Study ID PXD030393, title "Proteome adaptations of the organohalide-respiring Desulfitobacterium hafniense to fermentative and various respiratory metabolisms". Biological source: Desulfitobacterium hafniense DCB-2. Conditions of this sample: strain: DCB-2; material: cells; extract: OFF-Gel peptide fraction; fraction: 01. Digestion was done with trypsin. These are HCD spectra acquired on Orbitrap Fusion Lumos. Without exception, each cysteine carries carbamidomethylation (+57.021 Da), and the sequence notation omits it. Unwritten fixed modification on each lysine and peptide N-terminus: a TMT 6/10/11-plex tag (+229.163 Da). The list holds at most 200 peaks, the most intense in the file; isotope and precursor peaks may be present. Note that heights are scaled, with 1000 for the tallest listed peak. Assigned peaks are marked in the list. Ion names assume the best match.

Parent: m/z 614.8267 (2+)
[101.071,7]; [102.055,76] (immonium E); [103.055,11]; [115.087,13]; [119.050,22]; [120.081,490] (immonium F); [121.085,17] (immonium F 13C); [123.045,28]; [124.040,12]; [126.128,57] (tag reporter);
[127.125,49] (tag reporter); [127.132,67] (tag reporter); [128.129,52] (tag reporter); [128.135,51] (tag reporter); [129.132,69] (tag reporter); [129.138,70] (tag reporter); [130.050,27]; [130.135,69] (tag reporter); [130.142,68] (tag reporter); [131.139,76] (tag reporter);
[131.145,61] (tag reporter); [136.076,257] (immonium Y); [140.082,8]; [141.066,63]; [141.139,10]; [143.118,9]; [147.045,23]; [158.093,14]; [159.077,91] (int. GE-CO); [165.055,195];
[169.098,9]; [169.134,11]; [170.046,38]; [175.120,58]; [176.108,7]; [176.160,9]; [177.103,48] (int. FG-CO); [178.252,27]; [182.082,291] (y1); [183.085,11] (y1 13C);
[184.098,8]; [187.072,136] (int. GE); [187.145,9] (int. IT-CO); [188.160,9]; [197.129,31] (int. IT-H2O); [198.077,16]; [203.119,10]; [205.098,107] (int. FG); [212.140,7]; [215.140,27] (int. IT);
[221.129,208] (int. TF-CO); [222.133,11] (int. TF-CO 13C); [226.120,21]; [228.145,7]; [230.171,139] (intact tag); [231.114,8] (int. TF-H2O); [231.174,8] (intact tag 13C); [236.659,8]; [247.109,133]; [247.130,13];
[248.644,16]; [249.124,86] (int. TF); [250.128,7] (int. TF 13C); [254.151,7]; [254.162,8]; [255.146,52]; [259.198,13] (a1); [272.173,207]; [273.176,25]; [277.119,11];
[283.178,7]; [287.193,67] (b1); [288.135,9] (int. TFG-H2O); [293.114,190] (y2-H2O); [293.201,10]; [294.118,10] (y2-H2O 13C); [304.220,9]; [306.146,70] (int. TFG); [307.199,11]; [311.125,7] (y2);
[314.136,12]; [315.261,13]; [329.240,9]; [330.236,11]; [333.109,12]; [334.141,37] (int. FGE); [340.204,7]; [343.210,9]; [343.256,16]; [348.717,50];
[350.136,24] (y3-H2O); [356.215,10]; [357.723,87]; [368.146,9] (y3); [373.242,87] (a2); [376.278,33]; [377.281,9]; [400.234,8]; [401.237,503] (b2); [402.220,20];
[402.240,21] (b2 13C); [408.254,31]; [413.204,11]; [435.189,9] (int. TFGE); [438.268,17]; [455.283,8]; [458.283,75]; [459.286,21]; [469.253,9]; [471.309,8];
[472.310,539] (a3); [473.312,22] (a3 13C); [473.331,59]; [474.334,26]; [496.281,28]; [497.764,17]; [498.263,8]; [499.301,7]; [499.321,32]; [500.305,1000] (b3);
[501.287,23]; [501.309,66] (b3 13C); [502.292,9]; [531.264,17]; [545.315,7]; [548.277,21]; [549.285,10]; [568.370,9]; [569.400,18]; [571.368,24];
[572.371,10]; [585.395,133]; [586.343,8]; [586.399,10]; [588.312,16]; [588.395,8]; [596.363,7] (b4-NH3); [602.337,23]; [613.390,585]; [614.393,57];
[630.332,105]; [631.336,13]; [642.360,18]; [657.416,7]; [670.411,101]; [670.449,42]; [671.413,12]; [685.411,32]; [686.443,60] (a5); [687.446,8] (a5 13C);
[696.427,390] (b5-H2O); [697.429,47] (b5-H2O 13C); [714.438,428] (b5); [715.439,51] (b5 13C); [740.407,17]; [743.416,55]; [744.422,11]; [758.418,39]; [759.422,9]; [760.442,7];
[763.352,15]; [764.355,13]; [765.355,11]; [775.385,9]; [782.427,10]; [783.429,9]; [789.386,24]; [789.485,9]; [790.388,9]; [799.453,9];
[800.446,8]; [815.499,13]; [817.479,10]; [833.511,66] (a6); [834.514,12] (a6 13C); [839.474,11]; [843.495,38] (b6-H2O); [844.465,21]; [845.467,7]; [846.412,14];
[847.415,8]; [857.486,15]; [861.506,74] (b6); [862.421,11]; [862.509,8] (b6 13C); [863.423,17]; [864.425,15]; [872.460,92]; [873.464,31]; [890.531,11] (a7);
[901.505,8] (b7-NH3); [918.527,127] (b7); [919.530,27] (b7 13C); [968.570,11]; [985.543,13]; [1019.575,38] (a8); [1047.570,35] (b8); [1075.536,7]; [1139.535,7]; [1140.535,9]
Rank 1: GNVITFGEY
Probability correct: 99%
Lower-ranked matches: none
Modifications: only the fixed ones; Chemical formula: C54[13C]4H86N11[15N]O17; Calculated mass: 1227.6338 Da; Mass error: +4.1 ppm; Explained intensity: 65%; Bonds covered: 7 of 8; From protein: Large ribosomal subunit protein uL16 (rplP, B8G1X3); Observed mass: 1227.639 Da; Stretches of unproven order: I4-T5